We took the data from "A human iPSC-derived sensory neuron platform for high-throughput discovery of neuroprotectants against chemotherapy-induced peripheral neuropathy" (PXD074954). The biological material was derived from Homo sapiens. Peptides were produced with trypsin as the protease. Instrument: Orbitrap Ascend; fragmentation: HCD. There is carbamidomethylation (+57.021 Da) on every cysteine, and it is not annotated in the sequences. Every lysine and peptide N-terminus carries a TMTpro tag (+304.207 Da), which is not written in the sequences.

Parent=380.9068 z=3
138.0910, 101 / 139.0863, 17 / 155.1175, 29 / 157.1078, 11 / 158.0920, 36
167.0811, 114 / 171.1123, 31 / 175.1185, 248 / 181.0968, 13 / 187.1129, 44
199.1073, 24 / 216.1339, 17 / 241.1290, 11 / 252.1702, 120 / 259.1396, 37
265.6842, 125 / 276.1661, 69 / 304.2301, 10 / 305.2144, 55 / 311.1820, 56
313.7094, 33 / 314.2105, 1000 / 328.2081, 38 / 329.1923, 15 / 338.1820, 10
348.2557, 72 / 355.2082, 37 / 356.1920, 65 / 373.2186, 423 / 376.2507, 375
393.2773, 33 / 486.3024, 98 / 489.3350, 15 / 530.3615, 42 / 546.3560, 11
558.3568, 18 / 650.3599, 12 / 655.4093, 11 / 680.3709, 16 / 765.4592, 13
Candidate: ALS(-18.01)PLPTR, probable, 90%
Mods: dehydration on S3; Calculated monoisotopic mass: 1139.6987 Da; Precursor error: -0.1 ppm; Matched intensity: 53%; Bonds covered: 7 of 7; Protein match: Pleckstrin homology-like domain family B member 1 (PHLDB1, Q86UU1); Organism: Homo sapiens; Order not shown by the fragments: none
Peaks accounted for: 139.0863 -> internal S(-18.01)P-CO; 157.1078 -> y1-H2O; 158.0920 -> y1-NH3; 167.0811 -> internal S(-18.01)P; 171.1123 -> internal PT-CO; 175.1185 -> y1; 181.0968 -> internal PT-H2O; 187.1129 -> y3++; 199.1073 -> internal PT; 259.1396 -> y2-NH3; 276.1661 -> y2; 305.2144 -> cleaved tag; 348.2557 -> a1; 355.2082 -> y3-H2O; 356.1920 -> y3-NH3; 373.2186 -> y3; 376.2507 -> b1; 486.3024 -> y4; 489.3350 -> b2; 530.3615 -> a3; 558.3568 -> b3; 655.4093 -> b4; 765.4592 -> y7